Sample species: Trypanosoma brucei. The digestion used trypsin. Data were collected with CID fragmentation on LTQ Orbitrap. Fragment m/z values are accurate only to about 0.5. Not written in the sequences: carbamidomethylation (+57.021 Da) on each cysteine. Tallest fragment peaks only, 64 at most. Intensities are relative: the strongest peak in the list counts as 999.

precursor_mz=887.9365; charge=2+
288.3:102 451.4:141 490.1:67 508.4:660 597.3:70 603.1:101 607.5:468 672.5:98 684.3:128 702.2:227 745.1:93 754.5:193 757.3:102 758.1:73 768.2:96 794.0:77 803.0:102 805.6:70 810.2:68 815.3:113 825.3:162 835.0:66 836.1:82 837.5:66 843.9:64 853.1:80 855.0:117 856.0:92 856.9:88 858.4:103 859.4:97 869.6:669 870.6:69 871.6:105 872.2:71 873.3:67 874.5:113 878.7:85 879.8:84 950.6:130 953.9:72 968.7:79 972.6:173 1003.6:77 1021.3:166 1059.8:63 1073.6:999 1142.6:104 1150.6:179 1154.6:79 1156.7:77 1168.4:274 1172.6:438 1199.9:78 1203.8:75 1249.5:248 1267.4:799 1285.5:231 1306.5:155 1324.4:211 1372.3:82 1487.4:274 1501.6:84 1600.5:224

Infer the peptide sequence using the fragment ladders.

The precursor m/z of 887.9365 at charge 2+ translates to a neutral mass of 1773.858 Da.

The y ions, taken from the C-terminus, build up from water plus a proton (19.018):
y2 288.3: +269.3 = maybe L/I + R; order not shown
y3 451.4: +163.1 = Y
y4 508.4: +57.0 = G
y5 607.5: +99.1 = V
y6 754.5: +147.0 = F
y7 825.3: +70.8 = A
y8 972.6: +147.3 = perhaps F, or M(+15.99)
y9 1073.6: +101.0 = T
y10 1172.6: +99.0 = V
y11 1285.5: +112.9 = L/I
y13 1501.6: +216.1 = maybe D + T, or E + S; order not shown
Last y ion to MH+: 273.3 = maybe C(+57.02) + L/I, or S + W; order not shown

b fragments, read from the N-terminus, starting with one proton (1.007):
b(n) 490.1: +489.1 = an unresolved gap
b(n) 603.1: +113.0 = L/I
b(n) 702.2: +99.1 = V
b(n) 1021.3: +319.1 = maybe R + Y; order not shown
b(n) 1168.4: +147.1 = F
b(n) 1267.4: +99.0 = V
b(n) 1324.4: +57.0 = G
b(n) 1487.4: +163.0 = Y
b(n) 1600.5: +113.1 = L/I
The last b ion falls 156.4 short of MH+ minus water, which corresponds to R

Combined: [gap 273.3][gap 216.1]LVT[gap 147.3]AFVGYLR. These steps give only the mass of each gap. I and L are not distinguished.

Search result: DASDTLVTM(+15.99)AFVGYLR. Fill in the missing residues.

Gap 273.3 -> DAS (273.096)
Gap 216.1 -> DT (216.075)
Gap 147.3 -> M(+15.99) (147.035)
Peptide mass: 1773.861 Da (calculated).

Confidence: 99%
Annotation: 288.3 -> y2, 451.4 -> y3, 490.1 -> b5, 508.4 -> y4, 603.1 -> b6, 607.5 -> y5, 684.3 -> b7-H2O, 702.2 -> b7, 754.5 -> y6, 825.3 -> y7, 878.7 -> precursor-H2O++, 972.6 -> y8, 1021.3 -> b10, 1073.6 -> y9, 1154.6 -> y10-H2O, 1168.4 -> b11, 1172.6 -> y10, 1249.5 -> b12-H2O, 1267.4 -> b12, 1285.5 -> y11, 1306.5 -> b13-H2O, 1324.4 -> b13, 1487.4 -> b14, 1501.6 -> y13, 1600.5 -> b15